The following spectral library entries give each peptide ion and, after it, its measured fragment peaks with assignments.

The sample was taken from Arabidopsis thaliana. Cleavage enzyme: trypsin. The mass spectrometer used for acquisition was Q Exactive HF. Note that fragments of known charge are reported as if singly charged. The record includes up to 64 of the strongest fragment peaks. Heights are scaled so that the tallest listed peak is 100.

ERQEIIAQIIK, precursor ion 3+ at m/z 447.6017
102.055 (5) a1
110.071 (6)
120.081 (18)
129.102 (13) y1-H2O
130.086 (8) y1-NH3
136.076 (5)
144.080 (2)
147.113 (19) y1
157.134 (7)
162.091 (4)
185.128 (4)
195.088 (4)
199.181 (2)
200.103 (18)
201.123 (41)
207.113 (100)
218.150 (5)
229.117 (4)
233.164 (4)
234.145 (12)
235.107 (32)
242.150 (9)
249.126 (5)
260.197 (13) y2
263.125 (7) b4-H2O++
272.129 (5) b4++
286.150 (4) b2
305.669 (5)
308.170 (4)
313.187 (43) internal IAQ
343.233 (6) y6++
347.228 (5)
361.026 (3)
373.280 (9) y3
396.200 (7) b3-H2O
398.273 (5)
414.209 (6) b3
418.267 (12)
426.270 (15) internal IIAQ
483.742 (4)
484.315 (4) y4-NH3
501.340 (8) y4
515.260 (7) a4
525.240 (14) b4-H2O
528.313 (4)
529.296 (7)
543.252 (89) b4
546.323 (17)
572.376 (55) y5
592.319 (9)
628.335 (2)
628.340 (12) a5
638.326 (6) b5-H2O
656.336 (48) b5
659.407 (64)
685.460 (42) y6
709.394 (5)
769.413 (4) b6
780.421 (5)
798.388 (2)
807.434 (9)
944.494 (17)
1001.510 (7)
1114.597 (13)
Certainty: 99%

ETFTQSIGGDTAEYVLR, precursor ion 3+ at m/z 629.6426
136.076 (34) imm. Y
159.091 (10)
173.092 (10) internal TA
173.128 (21) internal SI-CO
175.119 (33) y1
185.092 (8)
201.087 (11) internal AE
201.123 (10) internal SI
213.087 (15) b2-H2O
217.134 (20)
221.129 (7) internal TF-CO
230.078 (12) internal GGD
230.114 (13) internal TQ
245.128 (11)
249.124 (15) internal TF
262.151 (12)
271.175 (8) y2-NH3
278.114 (10)
286.119 (18)
288.203 (23) y2
296.124 (24)
299.135 (9)
313.113 (8)
331.124 (9) internal GGDT
342.140 (7)
360.155 (11) b3-H2O
361.219 (9)
387.271 (26) y3
415.198 (22)
443.192 (46)
455.240 (10)
461.203 (23) b4-H2O
473.246 (7)
479.213 (7) b4
489.279 (31)
550.335 (76) y4
571.251 (8)
576.295 (7)
589.260 (11) b5-H2O
607.264 (7)
631.277 (7)
640.289 (9)
652.341 (69)
658.280 (20)
676.289 (26) b6-H2O
679.378 (96) y5
694.300 (12) b6
695.285 (12)
701.363 (8)
750.415 (71) y6
771.361 (10)
789.374 (9) b7-H2O
795.345 (7)
815.404 (41)
830.401 (10)
851.462 (39) y7
859.335 (14)
937.427 (8)
962.477 (14)
966.489 (11) y8
1023.512 (17) y9
1059.528 (23)
1062.524 (33) y10-H2O
1080.531 (100) y10
Certainty: 99%